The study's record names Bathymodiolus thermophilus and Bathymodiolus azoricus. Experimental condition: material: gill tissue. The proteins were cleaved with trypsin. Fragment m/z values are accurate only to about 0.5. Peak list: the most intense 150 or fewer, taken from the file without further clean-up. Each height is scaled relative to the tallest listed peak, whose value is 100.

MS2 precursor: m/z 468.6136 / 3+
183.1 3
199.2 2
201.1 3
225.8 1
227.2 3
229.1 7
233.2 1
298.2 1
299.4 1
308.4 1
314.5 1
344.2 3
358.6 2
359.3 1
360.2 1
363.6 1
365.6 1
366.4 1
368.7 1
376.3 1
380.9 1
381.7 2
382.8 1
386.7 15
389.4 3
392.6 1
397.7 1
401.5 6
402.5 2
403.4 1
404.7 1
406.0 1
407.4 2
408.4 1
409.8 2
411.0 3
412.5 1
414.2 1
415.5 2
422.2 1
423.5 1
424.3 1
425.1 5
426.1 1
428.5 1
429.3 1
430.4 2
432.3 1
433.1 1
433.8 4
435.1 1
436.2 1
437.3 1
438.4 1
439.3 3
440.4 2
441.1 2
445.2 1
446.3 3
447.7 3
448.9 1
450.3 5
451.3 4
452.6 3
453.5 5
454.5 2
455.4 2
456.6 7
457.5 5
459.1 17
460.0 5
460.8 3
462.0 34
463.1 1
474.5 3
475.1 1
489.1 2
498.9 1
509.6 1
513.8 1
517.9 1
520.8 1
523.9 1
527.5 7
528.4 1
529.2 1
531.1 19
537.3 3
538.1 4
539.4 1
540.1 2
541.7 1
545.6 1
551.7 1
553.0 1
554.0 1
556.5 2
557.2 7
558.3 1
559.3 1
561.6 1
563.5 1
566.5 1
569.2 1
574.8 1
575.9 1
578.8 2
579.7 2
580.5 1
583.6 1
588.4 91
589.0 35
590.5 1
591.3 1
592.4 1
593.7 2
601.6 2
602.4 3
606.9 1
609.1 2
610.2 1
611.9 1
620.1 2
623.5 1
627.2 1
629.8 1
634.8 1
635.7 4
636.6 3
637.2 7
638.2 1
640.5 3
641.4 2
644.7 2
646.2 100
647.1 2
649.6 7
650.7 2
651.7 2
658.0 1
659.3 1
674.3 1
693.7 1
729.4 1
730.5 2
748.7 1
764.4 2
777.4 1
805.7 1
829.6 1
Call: IDDLGLHLPVLAK (near certain, 99%)
Formula: C65H110N16O18; Error: +0.4 ppm; Bond coverage: 7 of 12; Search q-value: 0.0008; Neutral mass: 1402.819 Da; Residues the ladder does not order: G5-L6, P9-K13
Assigned peaks:
- b3, 344.2
- y11-H2O 3+, 386.7
- y7 2+, 389.4
- y9 2+, 474.5
- y5, 527.5
- y5 13C, 528.4
- y10 2+, 531.1
- y11 2+, 588.4
- y6, 640.5
- y6 13C, 641.4
- y12 2+, 646.2